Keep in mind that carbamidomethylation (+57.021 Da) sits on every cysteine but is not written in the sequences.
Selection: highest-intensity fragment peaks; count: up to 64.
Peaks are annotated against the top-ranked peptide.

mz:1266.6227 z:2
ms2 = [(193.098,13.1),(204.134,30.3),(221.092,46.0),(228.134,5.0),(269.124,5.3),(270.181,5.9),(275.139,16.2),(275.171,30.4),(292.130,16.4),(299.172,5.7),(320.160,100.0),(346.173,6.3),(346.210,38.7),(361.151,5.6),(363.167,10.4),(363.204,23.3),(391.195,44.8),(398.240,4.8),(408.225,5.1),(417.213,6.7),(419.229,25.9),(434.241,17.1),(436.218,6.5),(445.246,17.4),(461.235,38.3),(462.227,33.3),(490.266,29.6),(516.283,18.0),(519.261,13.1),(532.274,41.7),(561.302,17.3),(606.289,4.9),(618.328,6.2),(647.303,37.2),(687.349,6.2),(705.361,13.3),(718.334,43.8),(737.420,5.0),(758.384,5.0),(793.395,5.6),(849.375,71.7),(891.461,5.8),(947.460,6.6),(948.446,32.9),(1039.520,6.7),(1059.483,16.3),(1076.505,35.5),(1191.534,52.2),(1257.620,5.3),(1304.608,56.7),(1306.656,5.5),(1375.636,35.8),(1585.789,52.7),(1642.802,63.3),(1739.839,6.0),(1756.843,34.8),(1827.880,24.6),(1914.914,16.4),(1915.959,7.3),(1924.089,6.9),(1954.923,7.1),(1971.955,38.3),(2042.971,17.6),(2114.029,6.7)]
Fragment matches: 320.160 [b3]; 849.375 [y9]; 1642.802 [y17]; 1304.608 [y13]; 1585.789 [y16]; 1191.534 [y12]; 221.092 [b2]; 718.334 [y8]; 532.274 [y6]; 346.210 [y4]; 1971.955 [y21]; 461.235 [y5]; 647.303 [y7]; 1375.636 [y14]; 1076.505 [y11]; 1756.843 [y18]; 948.446 [y10]; 275.171 [y3]; 204.134 [y2]; 490.266 [b5]; 419.229 [b4]; 1827.880 [y19]; 2042.971 [y22]; 561.302 [b6]; 1914.914 [y20]; 1059.483 [y11-NH3]; 705.361 [b8]; 193.098 [a2]; 1954.923 [y21-NH3]; 2114.029 [y23]; 947.460 [b11]; 687.349 [b8-H2O]; 618.328 [b7]; 1739.839 [y18-NH3]; 270.181 [internal-VVA]; 299.172 [internal-VAAG]; 793.395 [y16(2+)]; 269.124 [internal-NGP]; 1257.620 [precursor-H2O(2+)]; 228.134 [internal-QV]; 758.384 [b9-H2O]
Leading candidate: GYVVAAGSANGPLALDQVMADADAAGK (0.99)
Calculated mass: 2531.2326 Da; Share of listed intensity explained: 80%; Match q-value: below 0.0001; From protein: Sarcosine oxidase, alpha subunit family (SPO2345, Q5LQY7); Measured neutral mass: 2531.231 Da; Residues the ladder does not order: G1-Y2, P12-L13, G26-K27

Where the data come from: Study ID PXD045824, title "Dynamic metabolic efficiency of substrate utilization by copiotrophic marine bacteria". The study's record names Alteromonas macleodii and Ruegeria pomeroyi DSS-3. Sample details: strain: DSS-3; material: cells; medium: acetate. Peptides were generated by digestion with trypsin. MS used: Orbitrap Fusion.